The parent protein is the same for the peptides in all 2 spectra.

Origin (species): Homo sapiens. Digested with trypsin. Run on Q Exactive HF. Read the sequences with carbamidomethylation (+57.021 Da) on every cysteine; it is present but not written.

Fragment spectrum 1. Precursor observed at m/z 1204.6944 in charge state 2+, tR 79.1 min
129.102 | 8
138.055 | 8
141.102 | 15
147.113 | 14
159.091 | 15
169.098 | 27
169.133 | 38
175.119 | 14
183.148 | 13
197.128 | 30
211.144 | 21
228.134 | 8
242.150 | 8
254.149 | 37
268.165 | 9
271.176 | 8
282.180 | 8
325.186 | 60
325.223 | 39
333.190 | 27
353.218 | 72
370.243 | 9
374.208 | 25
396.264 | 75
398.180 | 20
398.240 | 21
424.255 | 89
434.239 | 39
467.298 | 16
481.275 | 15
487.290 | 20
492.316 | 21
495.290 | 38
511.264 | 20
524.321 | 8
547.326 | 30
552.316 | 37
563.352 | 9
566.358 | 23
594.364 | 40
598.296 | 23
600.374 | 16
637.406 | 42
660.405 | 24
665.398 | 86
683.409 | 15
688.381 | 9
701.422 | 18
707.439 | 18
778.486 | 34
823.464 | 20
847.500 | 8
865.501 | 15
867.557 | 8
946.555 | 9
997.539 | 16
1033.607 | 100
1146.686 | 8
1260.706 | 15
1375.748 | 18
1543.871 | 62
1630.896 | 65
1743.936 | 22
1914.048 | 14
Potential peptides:
1. APVGVAGLISPWNLPLYLLTWK - 99%
Peak labels: 147.113 [y1], 333.190 [y2], 434.239 [y3], 547.326 [y4], 660.405 [y5], 823.464 [y6], 1033.607 [y8], 1146.686 [y9], 1543.871 [y12], 1630.896 [y13], 169.098 [b2], 268.165 [b3], 325.186 [b4], 424.255 [b5], 495.290 [b6], 552.316 [b7], 665.398 [b8], 778.486 [b9], 865.501 [b10], 1375.748 [b14], 129.102 [y1-H2O], 847.500 [b10-H2O], 141.102 [a2], 467.298 [a6], 524.321 [a7], 637.406 [a8], 169.133 [int PV-CO], 183.148 [int LP-CO], 197.128 [int PV], 211.144 [int LP], 228.134 [int NL], 242.150 [int AGL], 254.149 [int PVG], 353.218 [int PVGV], 374.208 [int PLY], 398.180 [int PWN], 481.275 [int PVGVAG], 487.290 [int LPLY], 511.264 [int PWNL], 600.374 [int PLYLL], 701.422 [int PLYLLT], 159.091 [imm. W]

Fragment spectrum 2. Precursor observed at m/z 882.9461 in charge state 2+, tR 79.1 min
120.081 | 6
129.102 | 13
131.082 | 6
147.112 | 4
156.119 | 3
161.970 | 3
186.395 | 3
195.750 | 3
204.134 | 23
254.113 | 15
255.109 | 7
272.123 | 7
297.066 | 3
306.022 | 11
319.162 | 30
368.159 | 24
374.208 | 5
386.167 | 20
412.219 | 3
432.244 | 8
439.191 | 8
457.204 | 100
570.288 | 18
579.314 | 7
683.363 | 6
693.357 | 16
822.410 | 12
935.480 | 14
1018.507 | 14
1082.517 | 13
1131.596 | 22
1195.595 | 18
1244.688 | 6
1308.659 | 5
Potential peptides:
1. (+42.01)-AGTNALLM(+15.99)LENFIDGK - 99%
Peak labels: 147.112 [y1], 204.134 [y2], 319.162 [y3], 432.244 [y4], 579.314 [y5], 693.357 [y6], 822.410 [y7], 935.480 [y8], 1082.517 [y9], 1195.595 [y10], 272.123 [b3], 386.167 [b4], 457.204 [b5], 570.288 [b6], 683.363 [b7], 129.102 [y1-H2O], 1244.688 [y11-CH4SO], 254.113 [b3-H2O], 368.159 [b4-H2O], 439.191 [b5-H2O], 374.208 [int LLM(+15.99)], 120.081 [imm. F]

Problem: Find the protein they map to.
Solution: 2-aminomuconic semialdehyde dehydrogenase (ALDH8A1, Q9H2A2).

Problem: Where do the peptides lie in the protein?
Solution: AGTNALLMLENFIDGK (2-17), APVGVAGLISPWNLPLYLLTWK (143-164).

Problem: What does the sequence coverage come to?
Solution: The sequence coverage is 38 of 487 residues, equal to 8%.